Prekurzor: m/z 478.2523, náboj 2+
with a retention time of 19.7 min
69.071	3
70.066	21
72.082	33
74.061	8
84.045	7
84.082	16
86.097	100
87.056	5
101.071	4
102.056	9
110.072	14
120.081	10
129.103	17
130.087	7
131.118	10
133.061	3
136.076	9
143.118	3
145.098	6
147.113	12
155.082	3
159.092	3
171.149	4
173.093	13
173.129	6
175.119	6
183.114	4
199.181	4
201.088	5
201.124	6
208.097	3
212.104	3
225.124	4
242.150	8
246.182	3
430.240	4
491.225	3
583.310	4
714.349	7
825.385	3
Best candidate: IQMSYSVK
Certainty: 99%
Other candidates: n/a
Modifications: none | Molecular formula: C42H70N10O13S | Calculated monoisotopic mass: 954.4845 Da | Intensity explained: 60% | Bonds covered: 4 of 7 | From protein: Transmembrane 9 superfamily member 3 (Tm9sf3, Q9ET30) | Position in protein: 187-194 | Residues the ladder does not order: I1-Q2, S4-S6
Identified fragments: V immonium (72.082) | Q-NH3 immonium (84.045) | K-NH3 immonium (84.082) | L/I immonium (86.097) | Q immonium (101.071) | y(1)-H2O (129.103) | y(1)-NH3 (130.087) | Y immonium (136.076) | y(1) (147.113) | b(2)-NH3 (225.124) | b(2) (242.150) | y(2) (246.182) | y(5) (583.310) | y(6) (714.349) | y(7)-NH3 (825.385)

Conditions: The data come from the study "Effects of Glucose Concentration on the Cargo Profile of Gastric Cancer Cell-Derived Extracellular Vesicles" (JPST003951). The sample was prepared from Mus musculus. Sample conditions: strain: GAN-KP gastric cancer cells; material: extracellular vesicles from conditioned medium. The protease here was trypsin. Measurements were performed with Q Exactive as the instrument.